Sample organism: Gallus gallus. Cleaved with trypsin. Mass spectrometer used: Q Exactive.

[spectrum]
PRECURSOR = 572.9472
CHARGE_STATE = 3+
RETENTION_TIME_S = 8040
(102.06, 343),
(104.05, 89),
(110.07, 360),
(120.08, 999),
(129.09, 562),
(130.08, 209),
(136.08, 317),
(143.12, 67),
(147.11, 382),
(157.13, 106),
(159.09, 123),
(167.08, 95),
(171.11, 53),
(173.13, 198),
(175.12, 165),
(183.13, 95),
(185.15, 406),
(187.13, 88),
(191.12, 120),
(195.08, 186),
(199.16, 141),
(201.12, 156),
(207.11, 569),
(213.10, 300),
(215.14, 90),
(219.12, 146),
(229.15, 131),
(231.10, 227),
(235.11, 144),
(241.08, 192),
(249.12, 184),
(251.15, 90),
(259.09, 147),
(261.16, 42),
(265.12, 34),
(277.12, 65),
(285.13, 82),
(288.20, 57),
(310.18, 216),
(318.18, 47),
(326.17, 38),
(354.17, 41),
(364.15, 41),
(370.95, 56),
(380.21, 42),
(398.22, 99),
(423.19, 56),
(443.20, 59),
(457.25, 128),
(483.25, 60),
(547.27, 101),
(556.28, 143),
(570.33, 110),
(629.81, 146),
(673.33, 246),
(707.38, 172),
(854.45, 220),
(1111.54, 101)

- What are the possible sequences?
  {"EELSFEQFHLFYK": "99%"}

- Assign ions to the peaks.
  147.11: y1
310.18: y2
457.25: y3
570.33: y4
707.38: y5
854.45: y6
1111.54: y8
556.28: y8^2
629.81: y9^2
673.33: y10^2
259.09: b2
483.25: y7-NH3^2
547.27: y8-H2O^2
241.08: b2-H2O
354.17: b3-H2O
102.06: a1
231.10: a2
201.12: int(LS)
207.11: int(SF-CO)
235.11: int(SF)
251.15: int(HL)
261.16: int(LF)
277.12: int(FE)
285.13: int(FH)
364.15: int(SFE)
398.22: int(FHL)
110.07: imm H
120.08: imm F
136.08: imm Y

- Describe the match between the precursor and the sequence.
  The expected m/z is 572.9471, making the error +0.1 ppm.

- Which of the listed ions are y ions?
  y1, y2, y3, y4, y5, y6, y8, y9 and y10.

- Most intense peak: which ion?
  m/z 120.08 = imm F; the immonium ion of phenylalanine.

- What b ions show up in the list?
  b2.